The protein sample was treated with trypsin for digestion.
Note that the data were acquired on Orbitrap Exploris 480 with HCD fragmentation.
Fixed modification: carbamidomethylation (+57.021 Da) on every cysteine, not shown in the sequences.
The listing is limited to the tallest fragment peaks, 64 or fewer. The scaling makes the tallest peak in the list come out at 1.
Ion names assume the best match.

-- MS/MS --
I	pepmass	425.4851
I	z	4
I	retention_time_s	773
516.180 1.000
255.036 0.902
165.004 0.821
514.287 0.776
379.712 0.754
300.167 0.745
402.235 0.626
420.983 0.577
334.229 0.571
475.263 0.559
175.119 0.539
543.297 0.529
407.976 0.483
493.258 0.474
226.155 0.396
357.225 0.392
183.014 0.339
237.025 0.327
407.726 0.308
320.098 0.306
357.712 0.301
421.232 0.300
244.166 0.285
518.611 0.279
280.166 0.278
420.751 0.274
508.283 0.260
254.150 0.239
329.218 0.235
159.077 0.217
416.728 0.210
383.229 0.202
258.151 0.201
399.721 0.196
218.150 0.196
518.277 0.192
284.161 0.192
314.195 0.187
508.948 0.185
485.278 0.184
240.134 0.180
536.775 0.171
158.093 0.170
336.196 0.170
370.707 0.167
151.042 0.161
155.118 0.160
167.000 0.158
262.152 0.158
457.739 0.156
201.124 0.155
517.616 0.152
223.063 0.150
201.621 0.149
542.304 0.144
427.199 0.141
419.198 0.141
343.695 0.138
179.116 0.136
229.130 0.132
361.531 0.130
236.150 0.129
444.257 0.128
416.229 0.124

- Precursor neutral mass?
  1697.911 Da [(m/z − 1.00728) × 4].

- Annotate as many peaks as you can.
  159.077: b2; 201.124: y2-NH3; 201.621: y4++; 218.150: y2; 314.195: y6++; 357.712: y7++; 402.235: y4; 407.726: y16++++; 407.976: y16++++ isotope; 420.983: p-H2O++++; 421.232: p-NH3++++; 485.278: y14+++; 493.258: b10++; 514.287: y15+++; 518.277: b16+++; 518.611: b16+++ isotope; 536.775: b11++; 543.297: y16+++

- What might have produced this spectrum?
  1. ASSKRPATADSPKPSAK - near certain